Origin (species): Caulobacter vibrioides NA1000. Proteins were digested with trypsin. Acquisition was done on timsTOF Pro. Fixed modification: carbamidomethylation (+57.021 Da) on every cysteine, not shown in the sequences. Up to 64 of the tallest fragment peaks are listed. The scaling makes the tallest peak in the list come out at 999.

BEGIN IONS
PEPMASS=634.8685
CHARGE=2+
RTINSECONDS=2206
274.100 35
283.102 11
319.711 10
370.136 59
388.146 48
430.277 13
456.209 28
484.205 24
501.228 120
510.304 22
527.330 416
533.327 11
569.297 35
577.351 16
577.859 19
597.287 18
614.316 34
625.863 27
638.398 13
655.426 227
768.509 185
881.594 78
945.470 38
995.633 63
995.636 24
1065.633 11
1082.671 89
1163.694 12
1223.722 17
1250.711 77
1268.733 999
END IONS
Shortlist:
- DASNLLKPALAR, 0.99
Formula: C55H97N17O17
Theoretical neutral mass: 1267.7248 Da
Intensity explained: 89%
Species: Caulobacter vibrioides
Neutral mass: 1267.722 Da
Specificity: one end was not made by the enzyme
What each peak is:
y4+: 430.277
y5+: 527.330
y6+: 655.426
y7+: 768.509
y8+: 881.594
y9+: 995.636
y10+: 1082.671
y11++: 577.351
b3+: 274.100
b4+: 388.146
b5+: 501.228
b6+: 614.316
y5-NH3+: 510.304
y6-NH3+: 638.398
y10-NH3+: 1065.633
y10-NH3++: 533.327
b4-H2O+: 370.136
b5-NH3+: 484.205
b6-NH3+: 597.287
precursor-H2O++: 625.863
precursor+: 1268.733